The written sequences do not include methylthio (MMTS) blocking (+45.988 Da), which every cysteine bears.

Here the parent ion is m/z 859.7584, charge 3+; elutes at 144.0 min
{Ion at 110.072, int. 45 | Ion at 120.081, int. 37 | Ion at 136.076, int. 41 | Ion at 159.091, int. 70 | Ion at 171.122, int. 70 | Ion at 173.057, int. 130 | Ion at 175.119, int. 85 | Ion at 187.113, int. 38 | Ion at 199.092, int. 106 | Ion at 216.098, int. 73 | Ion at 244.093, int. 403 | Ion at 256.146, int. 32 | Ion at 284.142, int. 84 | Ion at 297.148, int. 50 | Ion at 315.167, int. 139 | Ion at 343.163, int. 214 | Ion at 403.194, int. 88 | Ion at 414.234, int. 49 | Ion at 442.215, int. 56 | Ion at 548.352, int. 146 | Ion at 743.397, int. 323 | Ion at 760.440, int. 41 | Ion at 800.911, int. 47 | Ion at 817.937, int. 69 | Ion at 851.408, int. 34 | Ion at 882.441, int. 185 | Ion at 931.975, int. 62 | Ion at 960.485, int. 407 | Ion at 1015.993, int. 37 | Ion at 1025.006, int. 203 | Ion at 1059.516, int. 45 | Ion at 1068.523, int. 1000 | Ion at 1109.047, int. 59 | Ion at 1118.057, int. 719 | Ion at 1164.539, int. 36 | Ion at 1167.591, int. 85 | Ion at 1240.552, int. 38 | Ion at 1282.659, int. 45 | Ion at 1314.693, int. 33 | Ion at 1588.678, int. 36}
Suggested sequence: N(deam)GAVVSEGVYDSVYYGRPDLLFR (confidence 0.98)
PTMs: deamidation on N1
Molecular formula: C117H173N29O37
Precursor error: -0.5 ppm
Share of listed intensity explained: 83%
Bonds covered: 13 of 22
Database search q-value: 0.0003
Observed mass: 2576.253 Da
Order taken from the database: N1-G2, S12-R17, P18-D19, L20-F22
Ions assigned:
120.081: imm(F)
136.076: imm(Y)
173.057: b2
175.119: y1
216.098: a3
244.093: b3
315.167: a4
343.163: b4
548.352: y4
743.397: y12++
760.440: y6
800.911: y13++
882.441: y14++
931.975: y15++
960.485: y16++
1015.993: y17-H2O++
1025.006: y17++
1059.516: y18-H2O++
1068.523: y18++
1109.047: y19-H2O++
1118.057: y19++
1167.591: y20++
1282.659: y10-NH3

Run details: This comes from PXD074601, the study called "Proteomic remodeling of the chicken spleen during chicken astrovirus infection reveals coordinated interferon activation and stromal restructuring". The sample under study is from Gallus gallus. Sample conditions: strain: specific-pathogen-free White Leghorn; material: spleen; time: 4 days post-infection. Digestion was done with trypsin. Acquisition was done on Q Exactive.